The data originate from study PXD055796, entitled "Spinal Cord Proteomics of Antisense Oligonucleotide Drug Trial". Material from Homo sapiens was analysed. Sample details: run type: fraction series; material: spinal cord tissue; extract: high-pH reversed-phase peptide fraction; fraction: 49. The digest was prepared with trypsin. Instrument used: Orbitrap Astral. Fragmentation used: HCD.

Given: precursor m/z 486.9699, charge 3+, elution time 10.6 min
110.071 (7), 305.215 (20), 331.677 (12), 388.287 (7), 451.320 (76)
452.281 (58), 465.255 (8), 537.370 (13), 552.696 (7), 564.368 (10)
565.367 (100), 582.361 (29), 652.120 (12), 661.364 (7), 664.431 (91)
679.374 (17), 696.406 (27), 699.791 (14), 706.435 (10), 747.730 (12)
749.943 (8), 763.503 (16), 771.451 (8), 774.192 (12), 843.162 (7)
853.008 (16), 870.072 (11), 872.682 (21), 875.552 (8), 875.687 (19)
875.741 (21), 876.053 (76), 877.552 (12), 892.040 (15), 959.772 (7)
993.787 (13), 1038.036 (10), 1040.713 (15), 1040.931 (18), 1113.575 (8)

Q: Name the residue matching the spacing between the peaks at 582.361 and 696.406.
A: Measured gap 114.045 versus residue mass 114.043: a match to asparagine (N).

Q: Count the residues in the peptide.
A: Residues: 7.

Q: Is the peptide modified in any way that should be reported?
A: Yes. Modification list: a TMTpro tag on the N-terminus and a TMTpro tag on K7.

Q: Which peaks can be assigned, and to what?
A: {"b2": 565.37, "b3": 664.43, "y1": 451.32, "b1": 452.28, "y2": 582.36, "y3": 696.41, "whole tag": 305.22, "y3-NH3": 679.37, "b4": 763.50, "a2": 537.37, "b5": 877.55}

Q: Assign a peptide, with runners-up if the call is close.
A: (tmtpro)-FLVVNMK(tmtpro)
Est. probability: 99%

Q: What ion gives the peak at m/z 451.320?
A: m/z 451.320 corresponds to y1, i.e. the last residue (K), charge 1+.